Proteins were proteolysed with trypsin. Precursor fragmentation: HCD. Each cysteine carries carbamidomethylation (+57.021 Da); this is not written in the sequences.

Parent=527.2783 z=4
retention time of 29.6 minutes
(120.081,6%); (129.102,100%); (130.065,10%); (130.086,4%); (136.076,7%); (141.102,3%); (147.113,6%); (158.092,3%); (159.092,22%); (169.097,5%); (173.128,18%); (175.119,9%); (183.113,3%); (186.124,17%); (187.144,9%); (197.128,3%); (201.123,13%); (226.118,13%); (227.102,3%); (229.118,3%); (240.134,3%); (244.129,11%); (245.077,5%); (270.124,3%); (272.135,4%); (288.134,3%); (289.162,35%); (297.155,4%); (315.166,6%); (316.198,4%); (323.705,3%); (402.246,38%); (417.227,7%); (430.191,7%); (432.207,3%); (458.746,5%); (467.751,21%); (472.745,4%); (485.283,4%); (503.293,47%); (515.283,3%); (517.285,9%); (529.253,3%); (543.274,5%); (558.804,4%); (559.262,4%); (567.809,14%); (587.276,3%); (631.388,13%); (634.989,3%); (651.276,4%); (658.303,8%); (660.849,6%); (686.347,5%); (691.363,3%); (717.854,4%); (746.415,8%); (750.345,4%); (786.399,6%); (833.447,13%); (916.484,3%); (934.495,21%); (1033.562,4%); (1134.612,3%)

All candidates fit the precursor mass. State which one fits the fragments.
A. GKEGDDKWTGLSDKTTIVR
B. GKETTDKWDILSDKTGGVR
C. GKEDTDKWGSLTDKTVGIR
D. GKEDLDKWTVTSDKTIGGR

D, that is, GKEDLDKWTVTSDKTIGGR. b and y ions matched: 3 for A, 3 for B, 4 for C and 22 for D.

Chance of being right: 99%
Annotated peaks: y5 (503.293), y4 (402.246), y3 (289.162), imm W (159.092), y9 2+ (467.751), y9 (934.495), int TV-CO (173.128), b2 (186.124), y11 2+ (567.809), int TV (201.123), y6 (631.388), y8 (833.447), int DK (244.129), y10 2+ (517.285), y1 (175.119), b6 (658.303), y7 (746.415), b4 (430.191), y8 2+ (417.227), b3 (315.166), b7 (786.399), y12 2+ (660.849), int ED (245.077), y9-H2O 2+ (458.746), b5 (543.274), b2-NH3 (169.097), y3-NH3 (272.135), b3-H2O (297.155), y5-H2O (485.283), y6 2+ (316.198), y11-H2O 2+ (558.804), y10 (1033.562), y9-H2O (916.484), int WT (288.134), int TSDK (432.207), int TV-H2O (183.113), y1-NH3 (158.092), y11 (1134.612), int WT-H2O (270.124), a5 (515.283), int DL (229.118)